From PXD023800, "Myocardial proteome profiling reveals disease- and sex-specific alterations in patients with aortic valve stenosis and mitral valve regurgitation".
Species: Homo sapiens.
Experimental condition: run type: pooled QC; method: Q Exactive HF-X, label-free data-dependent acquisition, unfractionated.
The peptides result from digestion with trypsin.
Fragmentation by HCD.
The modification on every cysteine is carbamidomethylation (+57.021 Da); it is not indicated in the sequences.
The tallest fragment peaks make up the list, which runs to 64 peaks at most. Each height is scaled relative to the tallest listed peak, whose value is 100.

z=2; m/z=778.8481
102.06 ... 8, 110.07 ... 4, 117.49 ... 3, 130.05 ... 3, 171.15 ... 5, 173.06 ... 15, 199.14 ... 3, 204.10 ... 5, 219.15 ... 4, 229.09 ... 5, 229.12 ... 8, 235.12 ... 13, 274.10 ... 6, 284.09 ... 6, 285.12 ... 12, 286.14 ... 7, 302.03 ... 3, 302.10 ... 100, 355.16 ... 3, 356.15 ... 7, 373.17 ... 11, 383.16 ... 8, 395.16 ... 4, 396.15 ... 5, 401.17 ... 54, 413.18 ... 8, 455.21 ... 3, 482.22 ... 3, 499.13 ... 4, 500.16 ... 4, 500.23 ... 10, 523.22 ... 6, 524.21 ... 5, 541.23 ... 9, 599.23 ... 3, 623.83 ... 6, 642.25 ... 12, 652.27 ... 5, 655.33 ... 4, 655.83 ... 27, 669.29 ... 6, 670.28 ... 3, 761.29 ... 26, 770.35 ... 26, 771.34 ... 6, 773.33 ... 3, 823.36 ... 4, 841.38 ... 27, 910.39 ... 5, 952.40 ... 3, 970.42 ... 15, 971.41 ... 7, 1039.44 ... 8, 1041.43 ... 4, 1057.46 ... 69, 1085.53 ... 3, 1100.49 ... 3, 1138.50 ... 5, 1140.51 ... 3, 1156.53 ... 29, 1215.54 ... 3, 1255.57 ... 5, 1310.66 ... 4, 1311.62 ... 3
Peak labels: 285.12 [y(2) +HE] | 413.18 [y(3) +Q] | 541.23 [y(4) +Q] | 669.29 [y(5) +Q] | 770.35 [y(6) +T] | 841.38 [y(7) +A] | 970.42 [y(8) +E] | 1057.46 [y(9) +S] | 1156.53 [y(10) +V] | 173.06 [b(2) +DG] | 302.10 [b(3) +E] | 401.17 [b(4) +V] | 500.23 [b(5) +V] | 130.05 [y(1)-H2O] | 395.16 [y(3)-H2O] | 396.15 [y(3)-NH3] | 523.22 [y(4)-H2O] | 524.21 [y(4)-NH3] | 652.27 [y(5)-NH3] | 823.36 [y(7)-H2O] | 952.40 [y(8)-H2O] | 1039.44 [y(9)-H2O] | 284.09 [b(3)-H2O] | 383.16 [b(4)-H2O] | 482.22 [b(5)-H2O] | 274.10 [a(3)] | 373.17 [a(4)] | 171.15 [internal VV-CO] | 199.14 [internal VV] | 229.12 [internal EV] | 102.06 [immonium E] | 110.07 [immonium H]
Match: DGEVVSEATQQQHE
Probability correct: 99%
PTMs: none
Formula: C62H97N19O28
Calculated monoisotopic mass: 1555.6750 Da
Explained intensity: 71%
Bonds covered: 11 of 13
Protein match: Desmin (DES, P17661)
Species: Homo sapiens
Termini: one end was not made by the enzyme
Order taken from the database: D1-G2, H13-E14